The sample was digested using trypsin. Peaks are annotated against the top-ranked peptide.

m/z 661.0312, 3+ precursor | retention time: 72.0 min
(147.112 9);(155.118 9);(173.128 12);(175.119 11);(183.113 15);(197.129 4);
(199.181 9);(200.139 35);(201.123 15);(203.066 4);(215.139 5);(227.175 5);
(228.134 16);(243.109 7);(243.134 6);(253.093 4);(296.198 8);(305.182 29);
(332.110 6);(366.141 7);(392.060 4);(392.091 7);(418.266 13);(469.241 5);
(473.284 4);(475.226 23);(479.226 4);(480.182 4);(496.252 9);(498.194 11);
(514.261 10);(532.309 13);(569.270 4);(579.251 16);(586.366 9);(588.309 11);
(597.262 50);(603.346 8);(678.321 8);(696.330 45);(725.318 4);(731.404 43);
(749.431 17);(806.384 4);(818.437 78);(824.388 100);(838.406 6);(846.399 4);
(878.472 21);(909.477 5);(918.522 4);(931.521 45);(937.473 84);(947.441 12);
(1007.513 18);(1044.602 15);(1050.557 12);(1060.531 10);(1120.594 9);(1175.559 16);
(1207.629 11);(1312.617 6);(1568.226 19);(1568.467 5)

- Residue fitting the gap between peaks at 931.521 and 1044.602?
  A difference of 113.081 is observed; it matches leucine or isoleucine (L/I), residue mass 113.084.

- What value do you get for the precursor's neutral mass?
  Applying (m/z − 1.00728) × 3 yields 1980.072 Da.

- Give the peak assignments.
  147.112 = y1 | 199.181 = int. LL-CO | 200.139 = y2-H2O | 201.123 = y2-NH3 | 227.175 = int. LL | 228.134 = int. VQ | 243.109 = int. GAN | 253.093 = int. HD | 305.182 = y3 | 418.266 = y4 | 469.241 = b9^2 | 480.182 = b5-H2O | 498.194 = b5 | 532.309 = y5 | 569.270 = a6 | 579.251 = b6-H2O | 597.262 = b6 | 603.346 = y6 | 678.321 = b7-H2O | 696.330 = b7 | 731.404 = y8 | 806.384 = b8-H2O | 818.437 = y9 | 824.388 = b8 | 909.477 = b19-NH3^2 | 931.521 = y10 | 937.473 = b9 | 1044.602 = y11 | 1050.557 = b10

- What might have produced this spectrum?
  SGHDTVVQLLLSAGANISAK
How sure: 99%
Other possibilities: -
Apparently also in the isolation window: ISLEEYLNALR (2+, m/z 660.86): 175.119 = y1 | 473.284 = y4 | 586.366 = y5 | 749.431 = y6 | 878.472 = y7 | 1007.513 = y8 | 1120.594 = y9 | 1207.629 = y10